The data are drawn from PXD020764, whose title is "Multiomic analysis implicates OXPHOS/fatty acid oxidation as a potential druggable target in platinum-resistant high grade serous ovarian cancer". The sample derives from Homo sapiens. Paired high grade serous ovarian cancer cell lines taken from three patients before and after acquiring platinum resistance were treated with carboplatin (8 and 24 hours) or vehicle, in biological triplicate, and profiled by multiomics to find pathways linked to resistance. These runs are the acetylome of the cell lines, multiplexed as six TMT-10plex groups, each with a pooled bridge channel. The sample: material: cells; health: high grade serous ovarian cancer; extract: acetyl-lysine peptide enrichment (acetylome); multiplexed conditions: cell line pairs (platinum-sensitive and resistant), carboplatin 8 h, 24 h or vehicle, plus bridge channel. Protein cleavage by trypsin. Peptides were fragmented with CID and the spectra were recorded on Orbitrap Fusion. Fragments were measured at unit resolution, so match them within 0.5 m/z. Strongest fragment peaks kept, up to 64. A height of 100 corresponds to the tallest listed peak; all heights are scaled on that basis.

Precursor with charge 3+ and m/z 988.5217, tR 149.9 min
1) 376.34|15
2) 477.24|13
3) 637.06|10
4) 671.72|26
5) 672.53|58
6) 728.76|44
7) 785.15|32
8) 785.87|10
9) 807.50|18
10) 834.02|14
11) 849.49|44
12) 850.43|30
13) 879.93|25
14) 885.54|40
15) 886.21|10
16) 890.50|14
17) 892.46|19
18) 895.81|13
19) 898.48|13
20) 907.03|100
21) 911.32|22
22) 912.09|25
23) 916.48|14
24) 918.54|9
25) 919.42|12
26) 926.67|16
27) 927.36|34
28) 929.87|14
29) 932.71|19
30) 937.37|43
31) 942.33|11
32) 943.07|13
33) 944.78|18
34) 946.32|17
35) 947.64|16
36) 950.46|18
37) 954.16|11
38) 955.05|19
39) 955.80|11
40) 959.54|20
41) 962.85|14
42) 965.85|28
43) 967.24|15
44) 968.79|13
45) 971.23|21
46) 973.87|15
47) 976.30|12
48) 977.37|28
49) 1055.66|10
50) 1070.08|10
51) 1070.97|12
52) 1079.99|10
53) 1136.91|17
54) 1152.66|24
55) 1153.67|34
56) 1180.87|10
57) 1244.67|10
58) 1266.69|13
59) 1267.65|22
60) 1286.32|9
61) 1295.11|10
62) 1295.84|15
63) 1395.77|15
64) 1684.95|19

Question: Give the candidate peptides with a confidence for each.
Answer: {"(tmt)-NHMWIFVNALIENPTFDSQTK(tmt)": "99%"}

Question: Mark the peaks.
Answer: y1 376.34, y2 477.24, y5 807.50, y7 1055.66, y8 1152.66, y9 1266.69, y10 1395.77, b5 911.32, b10^2 728.76, b11^2 785.15, b12^2 849.49, b14^2 955.05, b17^2 1136.91, b20^2 1295.11, b16-18^2 1070.08

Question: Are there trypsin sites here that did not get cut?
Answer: The peptide contains none.